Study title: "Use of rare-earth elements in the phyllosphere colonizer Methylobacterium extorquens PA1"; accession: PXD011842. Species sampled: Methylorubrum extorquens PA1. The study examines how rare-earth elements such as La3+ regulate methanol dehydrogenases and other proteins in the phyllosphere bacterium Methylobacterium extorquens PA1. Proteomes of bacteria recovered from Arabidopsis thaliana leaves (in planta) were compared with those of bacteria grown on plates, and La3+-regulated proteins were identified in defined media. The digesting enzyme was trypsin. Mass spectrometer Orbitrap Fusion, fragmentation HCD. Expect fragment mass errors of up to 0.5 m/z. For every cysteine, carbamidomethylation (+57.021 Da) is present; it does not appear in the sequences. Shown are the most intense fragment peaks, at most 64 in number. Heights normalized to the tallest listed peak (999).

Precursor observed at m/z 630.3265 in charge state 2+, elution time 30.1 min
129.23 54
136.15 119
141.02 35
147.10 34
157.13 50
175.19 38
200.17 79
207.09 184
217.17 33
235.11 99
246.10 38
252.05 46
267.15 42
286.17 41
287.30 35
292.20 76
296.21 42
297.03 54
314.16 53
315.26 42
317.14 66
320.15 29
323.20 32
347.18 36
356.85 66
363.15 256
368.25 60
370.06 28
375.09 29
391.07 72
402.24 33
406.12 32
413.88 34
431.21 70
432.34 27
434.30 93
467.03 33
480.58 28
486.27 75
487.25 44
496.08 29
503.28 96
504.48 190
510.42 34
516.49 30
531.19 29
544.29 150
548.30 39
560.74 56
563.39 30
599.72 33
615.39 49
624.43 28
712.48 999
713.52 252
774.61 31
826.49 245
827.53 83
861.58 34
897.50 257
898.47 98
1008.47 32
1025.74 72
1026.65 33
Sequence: AYQANPALNAAR, probability 0.99
PTMs: none | Elemental formula: C54H86N18O17 | Theoretical neutral mass: 1258.6418 Da | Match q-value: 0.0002 | Observed mass: 1258.638 Da
Annotation: 712.48 (y7) | 897.50 (y9) | 363.15 (b3) | 713.52 (y7 isotope) | 826.49 (y8) | 207.09 (a2) | 544.29 (y5) | 136.15 (immonium Y) | 235.11 (b2) | 898.47 (y9 isotope) | 434.30 (b4) | 827.53 (y8 isotope) | 431.21 (y4) | 317.14 (y3) | 157.13 (y1-H2O) | 615.39 (y6) | 548.30 (b5) | 175.19 (y1) | 246.10 (y2) | 217.17 (b2-H2O) | 406.12 (a4) | 531.19 (b5-NH3) | 432.34 (y4 isotope)